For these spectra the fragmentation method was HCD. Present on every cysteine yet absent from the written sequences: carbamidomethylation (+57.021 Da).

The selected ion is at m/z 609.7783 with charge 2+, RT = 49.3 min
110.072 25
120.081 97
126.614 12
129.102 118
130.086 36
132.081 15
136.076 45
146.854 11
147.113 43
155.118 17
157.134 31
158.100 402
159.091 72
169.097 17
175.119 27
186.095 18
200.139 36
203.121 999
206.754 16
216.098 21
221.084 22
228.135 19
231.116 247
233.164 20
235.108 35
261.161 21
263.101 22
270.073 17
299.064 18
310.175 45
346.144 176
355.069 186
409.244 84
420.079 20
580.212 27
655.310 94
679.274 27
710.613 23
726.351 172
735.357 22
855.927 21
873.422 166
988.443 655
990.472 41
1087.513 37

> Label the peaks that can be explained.
147.113 [y(1) +K], 310.175 [y(2) +Y], 409.244 [y(3) +V], 655.310 [y(5) +MD], 726.351 [y(6) +A], 873.422 [y(7) +F], 988.443 [y(8) +D], 1087.513 [y(9) +V], 231.116 [b(2) +MV], 346.144 [b(3) +D], 129.102 [y(1)-H2O], 130.086 [y(1)-NH3], 203.121 [a(2)], 235.108 [int(DF-CO)], 263.101 [int(DF)], 120.081 [F immonium], 136.076 [Y immonium]

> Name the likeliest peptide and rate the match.
MVDFAMDVYK - 99%

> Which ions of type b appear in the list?
b2 and b3.